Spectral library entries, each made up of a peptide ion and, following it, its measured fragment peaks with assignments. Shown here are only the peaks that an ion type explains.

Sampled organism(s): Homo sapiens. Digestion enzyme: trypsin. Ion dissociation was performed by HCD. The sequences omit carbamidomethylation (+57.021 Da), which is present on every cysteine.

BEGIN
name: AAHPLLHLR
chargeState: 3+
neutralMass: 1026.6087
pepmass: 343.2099
n;mz;RA;ion
1;110.072;10000;imm(H)
2;115.087;1392;a2
3;143.081;743;b2
4;175.119;1748;y1
5;181.108;715;internal-AH-CO
6;183.149;3357;internal-PL-CO
7;209.103;2277;internal-AH
8;211.144;2146;internal-PL
9;213.135;1703;y3++
10;235.119;974;internal-HP
11;251.150;704;internal-LH
12;262.131;1414;b3-H2O
13;280.141;2059;b3
14;288.203;2959;y2
15;295.852;4016;y7+++
16;374.745;4529;y6++
17;425.262;4402;y3
18;443.275;875;y7++
19;461.287;771;internal-HPLL
20;490.280;900;b5
21;538.346;5420;y4
22;651.430;3501;y5
23;748.482;3564;y6
END
How sure: 0.99

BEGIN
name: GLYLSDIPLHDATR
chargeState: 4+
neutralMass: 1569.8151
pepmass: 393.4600
n;mz;RA;ion
1;110.072;3269;imm(H)
2;136.076;10000;imm(Y)
3;143.118;3669;a2
4;171.113;978;b2
5;175.119;894;y1
6;183.149;3552;internal-IP-CO
7;201.124;1157;internal-LS
8;203.066;821;internal-SD
9;211.144;1044;internal-IP
10;249.160;3169;internal-LY-CO
11;251.150;1296;internal-LH
12;253.093;871;internal-HD
13;258.156;4800;y2-H2O
14;270.481;1727;y7+++
15;277.156;1880;internal-LY
16;291.142;1263;y5-H2O++
17;300.149;8843;y5++
18;329.193;1703;y3-H2O
19;334.176;5020;b3
20;347.205;3184;y3
21;347.685;862;y6-H2O++
22;356.691;2318;y6++
23;396.212;2388;y7-H2O++
24;405.217;8081;y7++
25;444.220;1459;y4-H2O
26;447.261;1034;b4
27;462.230;3960;y4
28;479.215;1213;internal-YLSD
29;581.280;1561;y5-H2O
30;599.290;4880;y5
31;631.310;828;b6-H2O
32;712.372;1144;y6
33;809.421;1211;y7
END
How sure: 0.99

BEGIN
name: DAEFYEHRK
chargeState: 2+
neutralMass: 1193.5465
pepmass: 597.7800
n;mz;RA;ion
1;102.055;2318;imm(E)
2;110.071;5090;imm(H)
3;120.081;2579;imm(F)
4;136.075;3095;imm(Y)
5;159.076;8611;a2
6;187.071;10000;b2
7;303.213;1666;y2
8;316.113;6882;b3
9;440.226;3593;y6++
10;440.271;6427;y3
11;495.742;2855;y7-H2O++
12;504.747;1677;y7++
13;540.265;1843;y8++
14;569.312;7031;y4
15;732.376;9948;y5
16;879.444;7971;y6
17;1008.485;3240;y7
END
How sure: 0.99